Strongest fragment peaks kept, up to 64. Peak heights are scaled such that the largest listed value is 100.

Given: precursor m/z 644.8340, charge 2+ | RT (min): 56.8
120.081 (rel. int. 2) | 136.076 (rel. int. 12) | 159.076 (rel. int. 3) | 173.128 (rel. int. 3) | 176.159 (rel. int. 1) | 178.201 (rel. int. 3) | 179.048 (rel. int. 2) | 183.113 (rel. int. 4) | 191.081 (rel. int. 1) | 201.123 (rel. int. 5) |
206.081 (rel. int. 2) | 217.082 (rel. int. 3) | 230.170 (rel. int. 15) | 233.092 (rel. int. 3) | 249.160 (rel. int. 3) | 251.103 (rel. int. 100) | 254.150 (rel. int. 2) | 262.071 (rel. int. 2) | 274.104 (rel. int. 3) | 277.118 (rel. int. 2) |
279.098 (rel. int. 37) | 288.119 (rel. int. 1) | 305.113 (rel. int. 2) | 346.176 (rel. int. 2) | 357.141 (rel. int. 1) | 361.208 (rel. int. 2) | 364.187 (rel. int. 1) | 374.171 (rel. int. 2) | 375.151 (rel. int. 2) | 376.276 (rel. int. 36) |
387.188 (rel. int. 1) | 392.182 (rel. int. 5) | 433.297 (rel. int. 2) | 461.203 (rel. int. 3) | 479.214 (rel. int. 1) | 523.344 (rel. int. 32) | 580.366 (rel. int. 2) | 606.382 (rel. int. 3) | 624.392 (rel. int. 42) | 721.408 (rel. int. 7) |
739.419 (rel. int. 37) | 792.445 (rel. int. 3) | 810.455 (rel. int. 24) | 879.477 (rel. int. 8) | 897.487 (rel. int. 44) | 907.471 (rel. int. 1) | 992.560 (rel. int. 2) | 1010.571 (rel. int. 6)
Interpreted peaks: [(376.276, "y1"), (523.344, "y2"), (624.392, "y3"), (739.419, "y4"), (810.455, "y5"), (897.487, "y6"), (1010.571, "y7"), (279.098, "b2"), (392.182, "b3"), (479.214, "b4"), (606.382, "y3-H2O"), (721.408, "y4-H2O"), (361.208, "y4-H2O²⁺"), (792.445, "y5-H2O"), (879.477, "y6-H2O"), (992.560, "y7-H2O"), (374.171, "b3-H2O"), (461.203, "b4-H2O"), (251.103, "a2"), (364.187, "a3"), (159.076, "internal-SA"), (173.128, "internal-LS-CO"), (183.113, "internal-LS-H2O"), (201.123, "internal-LS"), (217.082, "internal-DT"), (274.104, "internal-SAD"), (288.119, "internal-ADT"), (375.151, "internal-SADT"), (387.188, "internal-LSAD"), (120.081, "immonium F"), (136.076, "immonium Y"), (230.170, "cleaved tag")]
Top candidate: DYLSADTFK[TMT6plex], 0.99
Chemical formula: C56[13C]4H90N11[15N]O19 | Calculated mass: 1287.6550 Da | Precursor error: -1.2 ppm | Observed mass: 1287.653 Da | Order not fixed by the main ion series: D1-Y2

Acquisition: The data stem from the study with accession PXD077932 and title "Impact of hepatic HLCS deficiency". Source organism: Mus musculus. Proteolytic enzyme: trypsin. Acquisition details: instrument Orbitrap Fusion Lumos, fragmentation HCD.